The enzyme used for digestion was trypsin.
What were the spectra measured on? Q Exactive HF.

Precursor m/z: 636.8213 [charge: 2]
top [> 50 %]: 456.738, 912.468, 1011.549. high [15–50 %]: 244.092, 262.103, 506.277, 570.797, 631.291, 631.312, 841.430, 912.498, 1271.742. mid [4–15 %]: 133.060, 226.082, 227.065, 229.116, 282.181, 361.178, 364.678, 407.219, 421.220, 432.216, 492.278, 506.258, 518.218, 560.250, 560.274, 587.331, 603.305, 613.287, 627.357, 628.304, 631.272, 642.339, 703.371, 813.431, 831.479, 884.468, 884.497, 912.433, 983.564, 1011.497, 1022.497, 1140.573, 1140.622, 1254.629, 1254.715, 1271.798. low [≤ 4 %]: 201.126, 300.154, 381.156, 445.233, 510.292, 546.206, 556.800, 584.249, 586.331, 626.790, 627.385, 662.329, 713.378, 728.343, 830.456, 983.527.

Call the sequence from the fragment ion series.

Since the precursor at m/z 636.8213 has charge 2+, its neutral mass is 1271.628 Da.

y ions: C-terminus first, starting mass water plus a proton (19.018):
y1 133.060: +114.042 = N
y2 262.103: +129.043 = E
y3 361.178: +99.075 = V
y4 432.216: +71.038 = A
y6 642.339: +210.123 = a gap consistent with L/I + P
y7 713.378: +71.039 = A
y? 1022.497: +309.119 = a gap of unknown composition
Step from the final y ion to the whole peptide (MH+): 250.14 = a gap consistent with H + L/I

b-ion series, N-terminus onward, starting at 1.007 (a proton):
b? 445.233: +444.226 = a gap of unknown composition
b? 560.250: +115.017 = D
b? 631.291: +71.041 = A
b? 728.343: +97.052 = P
b? 841.430: +113.087 = L/I
b? 912.468: +71.038 = A
b? 1011.549: +99.081 = V
b? 1140.573: +129.024 = E
What remains between the final b ion and the whole peptide (MH+, less water)? 114.05 = N

Given the precursor mass, the b ion at 445.233 and the y ion at 1022.497 break bonds that are 194.09 apart: a gap consistent with G + H, or P + P

The steps fix [250.14][194.09]DAPLAVEN, where a mass stands for residues that they leave open. Each L may be isoleucine.

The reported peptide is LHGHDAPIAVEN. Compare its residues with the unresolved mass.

The gap of 250.14 is LH, calculated 250.143.
The gap of 194.09 is GH, calculated 194.080.
Calculated mass 1271.626 Da; observed 1271.628 Da.

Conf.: 0.99
Annotation: 133.060 -> y(1) | 244.092 -> y(2)-H2O | 262.103 -> y(2) | 282.181 -> int API | 300.154 -> int AVE | 361.178 -> y(3) | 364.678 -> b(7)(2+) | 421.220 -> b(8)(2+) | 432.216 -> y(4) | 445.233 -> b(4) | 456.738 -> b(9)(2+) | 506.277 -> b(10)(2+) | 510.292 -> int PIAVE | 560.250 -> b(5) | 570.797 -> b(11)(2+) | 613.287 -> b(6)-H2O | 628.304 -> prec-NH3(2+) | 631.291 -> b(6) | 642.339 -> y(6) | 713.378 -> y(7) | 728.343 -> b(7) | 813.431 -> a(8) | 841.430 -> b(8) | 884.468 -> a(9) | 912.468 -> b(9) | 1011.549 -> b(10) | 1022.497 -> y(10) | 1140.573 -> b(11)